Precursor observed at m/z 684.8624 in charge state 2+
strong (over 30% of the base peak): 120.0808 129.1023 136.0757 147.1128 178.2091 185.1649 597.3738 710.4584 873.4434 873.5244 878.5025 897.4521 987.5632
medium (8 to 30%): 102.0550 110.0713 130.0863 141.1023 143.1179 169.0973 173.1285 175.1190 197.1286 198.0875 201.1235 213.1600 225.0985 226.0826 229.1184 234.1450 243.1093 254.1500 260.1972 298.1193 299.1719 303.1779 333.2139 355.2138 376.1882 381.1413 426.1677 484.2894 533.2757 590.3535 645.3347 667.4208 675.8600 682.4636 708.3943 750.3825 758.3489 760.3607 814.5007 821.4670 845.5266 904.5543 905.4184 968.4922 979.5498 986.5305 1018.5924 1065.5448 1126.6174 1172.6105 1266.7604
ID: QNFTGIN(deam)FIVSK - 99%
Mods: deamidation on N7 | Elemental formula: C63H97N15O19 | Calculated monoisotopic mass: 1367.7085 Da | Error: +1.3 ppm | Cleavages seen: 7 of 11 | Precursor neutral mass: 1367.710 Da | Residues whose order the peaks leave open: Q1-N2, G5-I6, N7-I9
Peak annotations: {"immonium F": 120.08, "y1-H2O": 129.10, "y1": 147.11, "y8": 878.50, "y2": 234.15, "y3": 333.21, "y1-NH3": 130.09, "y9": 979.55, "b7-H2O": 758.35, "b2": 243.11, "b2-NH3": 226.08, "b8-H2O": 905.42, "y6": 708.39, "y10": 1126.62, "b2-H2O": 225.10, "internal IN(deam)F": 376.19, "precursor-H2O^2": 675.86}

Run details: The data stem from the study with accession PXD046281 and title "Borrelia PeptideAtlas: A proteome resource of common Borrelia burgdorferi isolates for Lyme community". Organism(s): Borreliella burgdorferi. Conditions of this sample: run type: fraction series; strain: B31-5A4; extract: total proteome, high pH reversed-phase fractionation; fraction: fraction 7.